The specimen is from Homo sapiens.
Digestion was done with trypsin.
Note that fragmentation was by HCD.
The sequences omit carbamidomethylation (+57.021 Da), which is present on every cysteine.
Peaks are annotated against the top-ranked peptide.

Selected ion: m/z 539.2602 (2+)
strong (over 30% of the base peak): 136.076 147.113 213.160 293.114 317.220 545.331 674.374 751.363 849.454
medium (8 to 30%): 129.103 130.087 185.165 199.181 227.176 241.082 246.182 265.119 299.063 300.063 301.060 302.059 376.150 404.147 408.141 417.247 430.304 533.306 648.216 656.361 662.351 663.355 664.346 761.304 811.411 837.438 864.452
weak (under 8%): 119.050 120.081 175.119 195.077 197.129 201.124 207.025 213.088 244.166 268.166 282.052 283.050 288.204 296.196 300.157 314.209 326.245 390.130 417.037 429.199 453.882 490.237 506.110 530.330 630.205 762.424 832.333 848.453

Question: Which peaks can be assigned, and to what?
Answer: y1 +K (147.113), y2 +V (246.182), y3 +A (317.220), y4 +I (430.304), y5 +D (545.331), y6 +E (674.374), y7 +Y (837.438), b2 +(pyro)-QE (241.082), b3 +Y (404.147), b5 +ED (648.216), b6 +I (761.304), b7 +A (832.333), y1-H2O (129.103), y1-NH3 (130.087), y6-H2O (656.361), b5-H2O (630.205), a2 (213.088), a3 (376.150), internal-EY-CO (265.119), internal-EY (293.114), internal-DIA (300.157), internal-YED-H2O (390.130), internal-YED (408.141), internal-EDIA (429.199), imm. Y (136.076)

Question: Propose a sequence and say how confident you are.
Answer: (pyro)-QEYEDIAVK
Confidence: 0.99
Could also be: none

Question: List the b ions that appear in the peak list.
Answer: b2, b3, b5, b6 and b7.

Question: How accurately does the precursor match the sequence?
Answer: The expected m/z is 539.2586, making the error +3.0 ppm.

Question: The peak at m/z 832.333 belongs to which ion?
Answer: For m/z 832.333, the assignment is b7: the first 7 residues (QEYEDIA), charge 1+.